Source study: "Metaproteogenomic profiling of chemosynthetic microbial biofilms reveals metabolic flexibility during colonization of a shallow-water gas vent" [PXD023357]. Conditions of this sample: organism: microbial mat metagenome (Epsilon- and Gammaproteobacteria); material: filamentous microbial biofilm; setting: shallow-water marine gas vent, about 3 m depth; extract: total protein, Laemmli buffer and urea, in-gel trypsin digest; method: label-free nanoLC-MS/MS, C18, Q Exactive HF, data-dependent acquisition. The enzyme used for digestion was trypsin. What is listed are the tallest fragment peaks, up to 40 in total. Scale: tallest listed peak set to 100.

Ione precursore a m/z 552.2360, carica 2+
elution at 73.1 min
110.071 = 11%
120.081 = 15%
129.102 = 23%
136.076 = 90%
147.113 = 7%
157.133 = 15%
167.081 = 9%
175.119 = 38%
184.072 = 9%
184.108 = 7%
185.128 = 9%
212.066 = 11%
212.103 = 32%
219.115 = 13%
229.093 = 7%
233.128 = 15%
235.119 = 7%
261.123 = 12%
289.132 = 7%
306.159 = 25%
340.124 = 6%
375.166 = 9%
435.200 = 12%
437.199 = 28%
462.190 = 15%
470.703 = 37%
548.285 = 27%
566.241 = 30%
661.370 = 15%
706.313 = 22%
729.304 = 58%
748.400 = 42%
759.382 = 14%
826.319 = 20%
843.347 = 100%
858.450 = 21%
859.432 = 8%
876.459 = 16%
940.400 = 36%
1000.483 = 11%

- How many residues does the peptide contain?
  Peptide length = 8 residues.

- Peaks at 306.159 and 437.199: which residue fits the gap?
  Measured gap 131.040 versus residue mass 131.040: a match to methionine (M).

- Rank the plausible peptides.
  1) YPNYEMMR (prob. 0.99)

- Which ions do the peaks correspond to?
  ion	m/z
imm(Y)	136.076
y1	175.119
internal-PN-CO	184.108
internal-PN	212.103
a2	233.128
b2	261.123
y2-NH3	289.132
y2	306.159
b3	375.166
y3	437.199
y7-NH3^2	462.190
y7^2	470.703
y4	566.241
y5	729.304
y6-NH3	826.319
y6	843.347
y7	940.400

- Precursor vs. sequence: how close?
  From the calculated m/z, 552.2361, an error of -0.1 ppm follows.

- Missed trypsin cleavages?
  No site was missed.

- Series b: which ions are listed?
  b2 and b3.